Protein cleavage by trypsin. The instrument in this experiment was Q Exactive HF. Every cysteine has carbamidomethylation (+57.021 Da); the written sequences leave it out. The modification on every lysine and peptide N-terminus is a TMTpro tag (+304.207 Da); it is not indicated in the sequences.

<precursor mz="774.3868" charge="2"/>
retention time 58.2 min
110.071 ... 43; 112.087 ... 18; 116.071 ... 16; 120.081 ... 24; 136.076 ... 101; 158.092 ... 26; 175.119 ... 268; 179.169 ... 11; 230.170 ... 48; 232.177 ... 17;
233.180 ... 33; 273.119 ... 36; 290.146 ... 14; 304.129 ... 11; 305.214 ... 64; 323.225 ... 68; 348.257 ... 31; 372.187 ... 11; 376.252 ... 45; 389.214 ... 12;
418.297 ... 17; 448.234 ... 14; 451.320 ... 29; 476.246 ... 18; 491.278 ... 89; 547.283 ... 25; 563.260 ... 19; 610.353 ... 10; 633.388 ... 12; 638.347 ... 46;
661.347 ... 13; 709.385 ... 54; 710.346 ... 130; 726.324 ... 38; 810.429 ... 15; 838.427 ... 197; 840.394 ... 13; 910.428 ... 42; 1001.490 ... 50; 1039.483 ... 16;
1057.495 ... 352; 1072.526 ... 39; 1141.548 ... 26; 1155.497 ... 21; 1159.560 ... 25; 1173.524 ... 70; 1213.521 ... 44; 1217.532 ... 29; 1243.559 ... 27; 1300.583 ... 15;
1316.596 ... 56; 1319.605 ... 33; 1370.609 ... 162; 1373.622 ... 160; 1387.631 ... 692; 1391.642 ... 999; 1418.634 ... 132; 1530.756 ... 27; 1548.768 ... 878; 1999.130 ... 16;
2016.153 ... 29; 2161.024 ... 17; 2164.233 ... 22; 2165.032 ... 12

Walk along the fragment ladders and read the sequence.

The precursor ion at m/z 774.3868 carries charge 2+, so its neutral mass is 1546.759 Da.

For the y series, read from the C-terminus and start from water plus a proton (19.018):
y1 175.119: +156.101 = R
y2 290.146: +115.027 = D
y3 389.214: +99.068 = V
y4 476.246: +87.032 = S
y5 547.283: +71.037 = A
y6 710.346: +163.063 = Y
y8 910.428: +200.082 = a mass that would fit A + E
y9 1057.495: +147.067 = F
Last y ion to MH+: 490.27 = a mass that would fit W, or A + D, or E + G, after taking off the terminal +304.21

Here is the b series, read from the N-terminus and starting from a proton (1.007):
b1 376.252: +375.245 = A with the terminal +304.21
b2 491.278: +115.026 = D
b3 638.347: +147.069 = F
b4 709.385: +71.038 = A
b5 838.427: +129.042 = E
b6 1001.490: +163.063 = Y
b7 1072.526: +71.036 = A
b8 1159.560: +87.034 = S
Step from the last b ion to MH+ less water: 370.20 = a gap, left open

Sequence matched: ADFAEYASVDR (theoretical mass 1546.759 Da).

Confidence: very high
Peak identities: y9 at 1057.495, y1 at 175.119, b5 at 838.427, y6 at 710.346, immonium Y at 136.076, b2 at 491.278, tag ion at 305.214, b4 at 709.385, b6 at 1001.490, b3 at 638.347, b1 at 376.252, y8 at 910.428, b7 at 1072.526, y2-NH3 at 273.119, a1 at 348.257, y1-NH3 at 158.092, b8-H2O at 1141.548, y5 at 547.283, b8 at 1159.560, immonium F at 120.081, y10-NH3 at 1155.497, immonium R-NH3 at 112.087, y4 at 476.246, y9-H2O at 1039.483, a5 at 810.429, y2 at 290.146, y3 at 389.214, y3-NH3 at 372.187, a3 at 610.353